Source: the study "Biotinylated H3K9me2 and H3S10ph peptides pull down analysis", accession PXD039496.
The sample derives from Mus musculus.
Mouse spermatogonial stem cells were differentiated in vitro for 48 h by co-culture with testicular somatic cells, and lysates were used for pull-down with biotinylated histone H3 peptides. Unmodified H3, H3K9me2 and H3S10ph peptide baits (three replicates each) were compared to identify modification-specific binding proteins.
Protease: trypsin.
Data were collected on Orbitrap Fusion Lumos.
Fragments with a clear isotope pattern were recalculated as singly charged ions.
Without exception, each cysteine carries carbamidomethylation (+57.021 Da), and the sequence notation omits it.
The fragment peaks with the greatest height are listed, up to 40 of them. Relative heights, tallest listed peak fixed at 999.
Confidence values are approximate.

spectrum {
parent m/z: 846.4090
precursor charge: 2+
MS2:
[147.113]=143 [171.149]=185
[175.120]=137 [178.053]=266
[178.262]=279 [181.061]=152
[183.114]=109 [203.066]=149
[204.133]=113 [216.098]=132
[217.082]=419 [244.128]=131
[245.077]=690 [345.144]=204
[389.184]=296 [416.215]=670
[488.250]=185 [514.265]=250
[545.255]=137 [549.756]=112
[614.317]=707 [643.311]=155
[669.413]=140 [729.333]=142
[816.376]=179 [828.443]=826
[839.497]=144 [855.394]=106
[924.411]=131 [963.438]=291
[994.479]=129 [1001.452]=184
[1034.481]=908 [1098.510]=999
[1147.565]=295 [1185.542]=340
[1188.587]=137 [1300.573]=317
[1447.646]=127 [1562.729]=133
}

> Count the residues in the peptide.
It contains 16 residues.

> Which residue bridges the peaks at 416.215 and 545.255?
The distance between the peaks is 129.040, which fits the residue mass of glutamate (E), 129.043.

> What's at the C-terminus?
Lysine, symbol K.

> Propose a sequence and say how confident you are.
LSTNEIAFSDPTPDGK
Confidence in the match: 99%

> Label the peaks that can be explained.
y1 (147.113), b2-H2O (183.114), y2 (204.133), b4 (416.215), b5 (545.255), y6 (614.317), y7 (729.333), y8 (816.376), y9 (963.438), y10 (1034.481), y11 (1147.565)

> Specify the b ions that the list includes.
b4 and b5.

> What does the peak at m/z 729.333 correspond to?
The annotation at m/z 729.333 is y7, which stands for the last 7 residues (DPTPDGK), charge 1+.

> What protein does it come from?
N-acetyltransferase ESCO2 (Esco2, Q8CIB9), residues 558 to 573.